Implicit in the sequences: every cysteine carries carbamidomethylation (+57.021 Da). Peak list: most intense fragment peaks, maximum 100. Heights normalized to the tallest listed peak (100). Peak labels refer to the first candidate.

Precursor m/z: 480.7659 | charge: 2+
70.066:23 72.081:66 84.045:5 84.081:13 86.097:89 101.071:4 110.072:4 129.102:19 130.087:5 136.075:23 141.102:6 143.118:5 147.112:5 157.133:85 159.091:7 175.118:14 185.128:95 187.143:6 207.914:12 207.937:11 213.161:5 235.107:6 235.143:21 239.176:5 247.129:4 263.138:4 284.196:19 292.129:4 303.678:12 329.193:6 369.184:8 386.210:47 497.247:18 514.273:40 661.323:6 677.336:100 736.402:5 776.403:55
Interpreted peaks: y1 (175.12), y3 (329.19), y4 (386.21), y5 (514.27), y6 (677.34), y7 (776.40), b2 (185.13), b3 (284.20), y4-NH3 (369.18), y5-NH3 (497.25), a2 (157.13), int. LV (213.16), int. VY-CO (235.14), int. VY (263.14), int. YQ (292.13), P immonium (70.07), V immonium (72.08), Q-NH3 immonium (84.05), L/I immonium (86.10), Q immonium (101.07), Y immonium (136.08)
Ranked matches:
#1 ALVYQGPGR, 0.99
Modifications: none
Formula: C43H69N13O12
Theoretical neutral mass: 959.5189 Da
Precursor error: -1.7 ppm
Backbone bonds with an ion: 6 of 8
Observed mass: 959.517 Da
Order not shown by the fragments: A1-L2, P7-G8

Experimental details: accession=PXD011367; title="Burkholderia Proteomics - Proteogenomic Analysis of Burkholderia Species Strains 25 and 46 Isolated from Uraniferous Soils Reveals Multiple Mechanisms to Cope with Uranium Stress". The analysed material came from Burkholderia sp. H5.7(2011). Experimental condition: strain: SRS-46; genome: SAMN08567954; material: cells; treatment: untreated (no uranium); dose: 0 µM uranium; time: 1 day; medium: 4 M medium with 0.04% yeast extract. Digest: trypsin. The instrument used was Q Exactive.